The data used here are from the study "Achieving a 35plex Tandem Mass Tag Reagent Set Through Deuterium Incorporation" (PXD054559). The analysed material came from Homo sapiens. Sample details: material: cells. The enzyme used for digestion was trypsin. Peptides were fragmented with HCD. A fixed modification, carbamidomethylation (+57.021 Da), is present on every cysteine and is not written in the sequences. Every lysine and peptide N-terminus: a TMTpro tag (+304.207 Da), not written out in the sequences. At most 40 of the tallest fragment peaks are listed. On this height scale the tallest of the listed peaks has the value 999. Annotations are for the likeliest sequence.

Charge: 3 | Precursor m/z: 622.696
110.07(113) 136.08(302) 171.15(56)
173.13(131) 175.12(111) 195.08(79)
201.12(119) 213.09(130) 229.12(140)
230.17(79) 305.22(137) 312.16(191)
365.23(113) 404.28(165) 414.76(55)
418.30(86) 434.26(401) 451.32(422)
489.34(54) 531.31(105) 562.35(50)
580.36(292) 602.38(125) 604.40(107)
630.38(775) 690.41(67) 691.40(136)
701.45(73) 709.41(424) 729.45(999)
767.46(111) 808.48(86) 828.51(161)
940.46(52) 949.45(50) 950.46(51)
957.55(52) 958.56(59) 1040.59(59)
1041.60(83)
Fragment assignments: {"y1 +K": 451.32, "y2 +E": 580.36, "y3 +E": 709.41, "y4 +V": 808.48, "b1 +E": 434.26, "b2 +P": 531.31, "b3 +V": 630.38, "b4 +V": 729.45, "b5 +V": 828.51, "b6 +E": 957.55, "y2-H2O": 562.35, "y3-H2O": 691.40, "b7-H2O": 1040.59, "a3": 602.38, "a4": 701.45, "int. TV-CO": 173.13, "int. TV": 201.12, "int. VE": 229.12, "whole tag": 305.22, "b6 13C": 958.56}
Top candidate: EPVVVETVEEK 99%
Elemental formula: C71[13C]14H142N14[15N]4O27; Theoretical neutral mass: 1865.0643 Da; Cleavages seen: 10 of 10; Organism: Homo sapiens; Measured neutral mass: 1865.066 Da; Residues the ladder does not order: none